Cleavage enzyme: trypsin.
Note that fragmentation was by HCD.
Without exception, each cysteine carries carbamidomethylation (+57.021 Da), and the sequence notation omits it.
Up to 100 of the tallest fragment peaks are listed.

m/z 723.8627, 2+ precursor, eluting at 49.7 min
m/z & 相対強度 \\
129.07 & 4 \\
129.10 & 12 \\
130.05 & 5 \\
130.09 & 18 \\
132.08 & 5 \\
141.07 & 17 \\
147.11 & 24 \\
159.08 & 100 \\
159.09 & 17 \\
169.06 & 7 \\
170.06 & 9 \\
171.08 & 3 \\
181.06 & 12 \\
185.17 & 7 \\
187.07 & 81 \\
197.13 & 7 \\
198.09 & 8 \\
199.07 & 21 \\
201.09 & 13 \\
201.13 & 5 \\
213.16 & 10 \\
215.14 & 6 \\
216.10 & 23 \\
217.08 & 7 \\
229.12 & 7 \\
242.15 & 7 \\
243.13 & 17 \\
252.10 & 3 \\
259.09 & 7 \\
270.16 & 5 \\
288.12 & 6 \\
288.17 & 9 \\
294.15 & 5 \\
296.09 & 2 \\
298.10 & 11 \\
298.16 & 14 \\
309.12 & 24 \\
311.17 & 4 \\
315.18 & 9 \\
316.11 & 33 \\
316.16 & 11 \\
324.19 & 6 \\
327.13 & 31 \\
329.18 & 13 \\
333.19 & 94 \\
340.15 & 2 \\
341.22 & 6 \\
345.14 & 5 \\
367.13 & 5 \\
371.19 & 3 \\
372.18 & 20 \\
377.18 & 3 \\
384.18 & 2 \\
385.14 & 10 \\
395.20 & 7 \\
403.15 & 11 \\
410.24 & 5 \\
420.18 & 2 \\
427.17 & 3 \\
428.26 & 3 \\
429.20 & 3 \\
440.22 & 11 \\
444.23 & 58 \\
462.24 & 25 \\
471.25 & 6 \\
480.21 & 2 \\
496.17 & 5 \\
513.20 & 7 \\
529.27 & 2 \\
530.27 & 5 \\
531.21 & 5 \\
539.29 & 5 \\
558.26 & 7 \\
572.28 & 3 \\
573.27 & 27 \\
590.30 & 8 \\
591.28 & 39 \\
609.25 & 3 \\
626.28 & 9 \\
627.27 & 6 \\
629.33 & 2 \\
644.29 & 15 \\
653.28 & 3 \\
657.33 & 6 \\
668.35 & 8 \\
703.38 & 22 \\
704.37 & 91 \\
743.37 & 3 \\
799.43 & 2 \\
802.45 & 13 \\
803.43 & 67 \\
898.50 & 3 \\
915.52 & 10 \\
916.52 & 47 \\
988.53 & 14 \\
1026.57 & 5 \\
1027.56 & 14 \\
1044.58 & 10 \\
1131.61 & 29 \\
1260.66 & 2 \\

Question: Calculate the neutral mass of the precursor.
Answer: 1445.711 Da [(m/z − 1.00728) × 2].

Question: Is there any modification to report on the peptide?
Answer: Yes, the peptide has deamidation on Q9.

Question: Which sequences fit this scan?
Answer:
#1 DAESQLVLQ[Deamidated]EWK (99%)

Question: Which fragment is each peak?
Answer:
  129.10 y1-H2O
  130.09 y1-NH3
  147.11 y1
  159.08 a2
  159.09 imm(W)
  169.06 b2-H2O
  185.17 internal-LV-CO
  187.07 b2
  198.09 internal-SQ-H2O
  199.07 internal-ES-H2O
  201.09 internal-AE
  213.16 internal-LV
  215.14 internal-LQ[Deamidated]-CO
  216.10 internal-SQ
  217.08 internal-ES
  242.15 internal-QL
  243.13 internal-LQ[Deamidated]
  259.09 internal-Q[Deamidated]E
  288.12 a3
  298.10 b3-H2O
  311.17 internal-SQL-H2O
  315.18 y2-H2O
  316.11 b3
  316.16 y2-NH3
  327.13 internal-ESQ-H2O
  329.18 internal-SQL
  333.19 y2
  341.22 internal-QLV
  345.14 internal-ESQ
  372.18 internal-LQ[Deamidated]E
  385.14 b4-H2O
  403.15 b4
  428.26 internal-SQLV
  444.23 y3-H2O
  462.24 y3
  471.25 internal-VLQ[Deamidated]E
  513.20 b5-H2O
  531.21 b5
  558.26 internal-LQ[Deamidated]EW
  573.27 y4-H2O
  591.28 y4
  626.28 b6-H2O
  627.27 b6-NH3
  644.29 b6
  704.37 y5
  743.37 b7
  803.43 y6
  916.52 y7
  1026.57 y8-H2O
  1027.56 y8-NH3
  1044.58 y8
  1131.61 y9
  1260.66 y10

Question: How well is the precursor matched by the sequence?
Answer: Error +4.9 ppm vs. calculated m/z 723.8592.

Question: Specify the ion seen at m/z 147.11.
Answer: The signal at m/z 147.11 corresponds to y1, namely the last residue (K), charge 1+.

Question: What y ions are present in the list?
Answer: y1, y2, y3, y4, y5, y6, y7, y8, y9 and y10.